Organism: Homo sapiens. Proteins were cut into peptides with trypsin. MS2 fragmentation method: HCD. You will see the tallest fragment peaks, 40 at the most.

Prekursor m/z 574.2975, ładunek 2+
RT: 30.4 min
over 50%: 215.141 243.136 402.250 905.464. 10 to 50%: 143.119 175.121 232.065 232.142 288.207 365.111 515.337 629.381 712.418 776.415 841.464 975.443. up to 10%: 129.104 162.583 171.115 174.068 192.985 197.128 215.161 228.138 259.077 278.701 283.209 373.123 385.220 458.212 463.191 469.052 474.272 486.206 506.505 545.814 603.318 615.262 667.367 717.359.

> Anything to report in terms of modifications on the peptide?
Yes, the peptide carries oxidation on M4.

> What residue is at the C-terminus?
R (arginine).

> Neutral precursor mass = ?
1146.580 Da, i.e. (m/z − 1.00728) × 2.

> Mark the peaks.
  175.121 y1
  215.141 a2
  228.138 int. NI
  243.136 b2
  288.207 y2
  385.220 y3-NH3
  402.250 y3
  515.337 y4
  629.381 y5
  712.418 y6-CH4SO
  776.415 y6
  841.464 y7-CH4SO
  905.464 y7

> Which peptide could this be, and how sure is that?
LEEM(ox)NINIR
How sure: firm

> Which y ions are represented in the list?
y1, y2, y3, y4, y5, y6 and y7.

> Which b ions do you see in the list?
b2.

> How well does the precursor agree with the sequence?
That is an error of +8.8 ppm, since the calculated m/z is 574.2924.